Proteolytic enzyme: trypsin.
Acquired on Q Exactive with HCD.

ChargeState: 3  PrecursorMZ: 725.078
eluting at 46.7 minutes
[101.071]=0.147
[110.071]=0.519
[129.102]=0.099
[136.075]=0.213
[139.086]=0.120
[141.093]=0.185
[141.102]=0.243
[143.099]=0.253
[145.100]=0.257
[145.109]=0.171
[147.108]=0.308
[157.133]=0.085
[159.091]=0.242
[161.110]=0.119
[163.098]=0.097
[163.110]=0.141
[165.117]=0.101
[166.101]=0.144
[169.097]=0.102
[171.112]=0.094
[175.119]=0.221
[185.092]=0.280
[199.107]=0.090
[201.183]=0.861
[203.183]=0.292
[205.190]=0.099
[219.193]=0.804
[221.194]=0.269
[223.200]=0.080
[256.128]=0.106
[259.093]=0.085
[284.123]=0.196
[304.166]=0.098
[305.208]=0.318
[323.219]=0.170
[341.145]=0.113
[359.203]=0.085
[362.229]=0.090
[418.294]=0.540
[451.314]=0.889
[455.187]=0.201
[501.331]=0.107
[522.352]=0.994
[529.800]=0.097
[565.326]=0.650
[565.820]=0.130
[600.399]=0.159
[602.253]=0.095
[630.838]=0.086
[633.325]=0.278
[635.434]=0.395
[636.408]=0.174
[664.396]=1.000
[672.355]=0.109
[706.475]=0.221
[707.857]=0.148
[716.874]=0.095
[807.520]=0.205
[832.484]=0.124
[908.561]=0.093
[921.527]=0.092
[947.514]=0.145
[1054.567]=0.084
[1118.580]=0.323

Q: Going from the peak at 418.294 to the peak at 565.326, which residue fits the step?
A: Gap: 147.032 | Match: methionine (M) with oxidation | Residue mass: 147.035

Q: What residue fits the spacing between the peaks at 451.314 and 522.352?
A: A residue mass of 71.037, that of alanine (A), matches the observed gap of 71.038.

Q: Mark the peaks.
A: 284.12 -> int PAD | 305.21 -> intact tag | 341.15 -> int PADG | 418.29 -> b1 | 451.31 -> y1 | 455.19 -> int PADGN | 501.33 -> b2-CH4SO | 522.35 -> y2 | 565.33 -> b2 | 600.40 -> b3-CH4SO | 602.25 -> int PADGNF | 635.43 -> y3 | 636.41 -> a3 | 664.40 -> b3 | 706.48 -> y4 | 807.52 -> y5 | 832.48 -> b5 | 908.56 -> y6 | 947.51 -> b6 | 1118.58 -> b8

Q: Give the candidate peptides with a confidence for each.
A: [iTRAQ8plex]-IM[Oxidation]VPADGNFTTAIAK[iTRAQ8plex]
Est. probability: 99%

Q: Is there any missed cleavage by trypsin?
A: Zero.

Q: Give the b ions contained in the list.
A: b1, b2, b3, b5, b6 and b8.